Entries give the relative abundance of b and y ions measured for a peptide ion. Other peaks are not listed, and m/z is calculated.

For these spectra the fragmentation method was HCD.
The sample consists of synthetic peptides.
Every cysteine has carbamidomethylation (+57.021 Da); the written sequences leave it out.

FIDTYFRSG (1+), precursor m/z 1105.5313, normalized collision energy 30
261.16	8	b2
319.17	5	y3
376.19	7	b3
466.24	6	y4
477.23	14	b4
629.30	5	y5
640.30	6	b5
730.35	100	y6
845.38	5	y7
943.47	13	b7
1030.50	5	b8

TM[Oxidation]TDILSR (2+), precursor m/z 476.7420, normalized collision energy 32
175.12	12	y1
249.09	21	b2
262.15	12	y2
350.14	2	b3
375.24	21	y3
426.22	2	y7++
465.16	3	b4
488.32	39	y4
578.25	2	b5
603.35	29	y5
704.39	100	y6
851.43	4	y7

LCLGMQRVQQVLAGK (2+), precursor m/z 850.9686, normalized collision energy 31
147.11	32	y1
204.13	80	y2
274.12	46	b2
275.17	100	y3
387.21	5	b3
388.26	73	y4
444.23	4	b4
487.32	19	y5
543.78	11	b9++
607.81	78	b10++
615.38	13	y6
657.34	47	b11++
713.89	15	b12++
714.41	26	y13++
743.44	5	y7
749.41	5	b13++
794.43	18	y14++
859.43	5	b7
958.50	15	b8
1086.55	23	b9
1126.67	5	y10
1214.61	24	b10
1313.68	39	b11
1426.77	34	b12
1497.80	41	b13
1554.82	10	b14

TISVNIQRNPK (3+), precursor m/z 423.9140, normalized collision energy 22
215.14	6	b2
435.25	2	y7++
484.79	2	y8++
528.30	100	y9++
584.84	5	y10++

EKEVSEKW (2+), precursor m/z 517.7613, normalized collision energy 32
205.10	100	y1
258.14	25	b2
333.19	57	y2
387.19	37	b3
415.72	9	b7++
453.24	25	y7++
462.23	12	y3
486.26	11	b4
549.27	80	y4
573.29	12	b5
648.34	45	y5
702.33	12	b6
777.38	91	y6
830.43	45	b7